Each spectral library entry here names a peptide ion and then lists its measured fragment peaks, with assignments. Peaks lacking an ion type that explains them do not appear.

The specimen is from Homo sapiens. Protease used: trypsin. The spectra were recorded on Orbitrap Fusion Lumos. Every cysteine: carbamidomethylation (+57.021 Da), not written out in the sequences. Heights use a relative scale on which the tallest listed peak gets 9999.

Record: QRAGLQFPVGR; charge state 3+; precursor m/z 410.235
101.07, 1482 [a1]
112.09, 304 [imm. R-NH3]
120.08, 5742 [imm. F]
129.07, 342 [internal AG]
158.09, 366 [y1-NH3]
169.13, 1356 [internal PV-CO]
175.12, 1620 [y1]
197.13, 920 [internal PV]
214.64, 2368 [y4^2]
215.11, 412 [y2-NH3]
232.14, 1014 [y2]
263.66, 301 [b5^2]
268.14, 294 [b2-NH3]
314.19, 411 [y3-NH3]
318.68, 430 [b6-H2O^2]
327.69, 222 [b6^2]
331.21, 1778 [y3]
396.20, 700 [b4-NH3]
413.23, 1511 [b4]
428.26, 9999 [y4]
498.32, 1304 [a5]
509.29, 675 [b5-NH3]
526.31, 3335 [b5]
575.33, 2473 [y5]
626.38, 1534 [a6]
636.36, 467 [b6-H2O]
637.34, 541 [b6-NH3]
654.37, 4314 [b6]
686.36, 409 [y6-NH3]
703.39, 234 [y6]
773.45, 1058 [a7]
801.43, 401 [b7]
Confidence: secure